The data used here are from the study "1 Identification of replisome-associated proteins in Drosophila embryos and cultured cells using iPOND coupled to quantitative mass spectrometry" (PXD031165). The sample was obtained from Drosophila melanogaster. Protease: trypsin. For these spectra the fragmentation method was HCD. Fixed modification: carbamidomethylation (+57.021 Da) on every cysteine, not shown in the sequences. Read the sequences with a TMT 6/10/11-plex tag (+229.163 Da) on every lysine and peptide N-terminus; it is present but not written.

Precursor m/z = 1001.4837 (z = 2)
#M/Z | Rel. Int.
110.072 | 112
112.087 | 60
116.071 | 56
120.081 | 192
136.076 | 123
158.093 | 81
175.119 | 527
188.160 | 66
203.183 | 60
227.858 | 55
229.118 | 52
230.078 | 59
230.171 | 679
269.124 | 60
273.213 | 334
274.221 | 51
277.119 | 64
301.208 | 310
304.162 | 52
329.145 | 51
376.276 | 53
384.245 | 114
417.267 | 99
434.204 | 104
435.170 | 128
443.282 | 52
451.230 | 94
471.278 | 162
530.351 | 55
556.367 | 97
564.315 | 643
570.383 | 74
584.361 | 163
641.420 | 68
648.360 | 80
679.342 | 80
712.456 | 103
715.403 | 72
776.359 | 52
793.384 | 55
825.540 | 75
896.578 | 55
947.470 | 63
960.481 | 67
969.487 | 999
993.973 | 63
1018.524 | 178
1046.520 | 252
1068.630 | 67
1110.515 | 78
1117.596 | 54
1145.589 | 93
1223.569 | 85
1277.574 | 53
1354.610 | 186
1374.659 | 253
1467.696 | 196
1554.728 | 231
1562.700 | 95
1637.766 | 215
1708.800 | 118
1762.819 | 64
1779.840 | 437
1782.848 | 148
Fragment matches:
m/z 175.12: y1
m/z 304.16: y2
m/z 451.23: y3
m/z 564.32: y4
m/z 679.34: y5
m/z 793.38: y6
m/z 1223.57: y10
m/z 1354.61: y11
m/z 1467.70: y12
m/z 1554.73: y13
m/z 301.21: b1
m/z 648.36: b4
m/z 1110.52: b8
m/z 158.09: y1-NH3
m/z 434.20: y3-NH3
m/z 776.36: y6-NH3
m/z 1637.77: y14-CH4SO
m/z 384.25: b2-CH4SO
m/z 471.28: b3-CH4SO
m/z 584.36: b4-CH4SO
m/z 715.40: b5-CH4SO
m/z 1046.52: b8-CH4SO
m/z 1145.59: b9-CH4SO
m/z 1374.66: b11-CH4SO
m/z 273.21: a1
m/z 969.49: precursor-CH4SO^2+
m/z 329.15: internal-VND
m/z 112.09: imm R-NH3
m/z 120.08: imm F
m/z 230.17: cleaved tag
Possible peptides:
- AM[+15.9949]SIMN[-17.0265]SFVNDIFER, probability 70%
Precursor neutral mass: 2000.953 Da